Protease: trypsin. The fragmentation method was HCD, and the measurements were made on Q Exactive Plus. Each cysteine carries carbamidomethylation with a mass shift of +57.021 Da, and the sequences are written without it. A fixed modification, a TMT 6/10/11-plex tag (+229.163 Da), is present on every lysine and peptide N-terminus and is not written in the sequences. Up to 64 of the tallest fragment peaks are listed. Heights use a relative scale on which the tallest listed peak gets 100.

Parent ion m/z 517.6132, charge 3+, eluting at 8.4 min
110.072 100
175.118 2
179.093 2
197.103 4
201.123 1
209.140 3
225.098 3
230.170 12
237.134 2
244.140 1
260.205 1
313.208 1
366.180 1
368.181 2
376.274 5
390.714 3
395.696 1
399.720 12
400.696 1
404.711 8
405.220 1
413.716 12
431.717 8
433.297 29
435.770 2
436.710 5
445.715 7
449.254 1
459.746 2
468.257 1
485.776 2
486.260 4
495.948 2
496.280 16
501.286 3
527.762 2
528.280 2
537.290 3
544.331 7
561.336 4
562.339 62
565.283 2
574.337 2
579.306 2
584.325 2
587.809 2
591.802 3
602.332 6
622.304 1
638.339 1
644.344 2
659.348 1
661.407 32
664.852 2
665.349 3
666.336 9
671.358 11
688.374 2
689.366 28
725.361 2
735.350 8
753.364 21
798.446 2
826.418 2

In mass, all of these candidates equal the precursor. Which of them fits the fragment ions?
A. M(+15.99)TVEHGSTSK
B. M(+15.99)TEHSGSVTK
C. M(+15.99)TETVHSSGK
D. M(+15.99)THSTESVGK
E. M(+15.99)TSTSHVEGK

Answer: E, M(+15.99)TSTSHVEGK. Compare the matched b and y ions: 3 for A, 3 for B, 4 for C, 4 for D and 10 for E.

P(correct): 0.99
What each peak is: immonium H at 110.072; int. SH-28 at 197.103; int. HV-28 at 209.140; int. SH at 225.098; cleaved tag at 230.170; int. HV at 237.134; y1 at 376.274; y2 at 433.297; b6-18^2+ at 436.710; b6^2+ at 445.715; prec-64^3+ at 496.280; b3-64 at 501.286; y8-18^2+ at 528.280; y8^2+ at 537.290; y3-18 at 544.331; y3 at 562.339; b3 at 565.283; y9-17^2+ at 579.306; y9^2+ at 587.809; b4-64 at 602.332; a4 at 638.339; y4 at 661.407; b4 at 666.336; b5-64 at 689.366; b5-18 at 735.350; b5 at 753.364; b6-64 at 826.418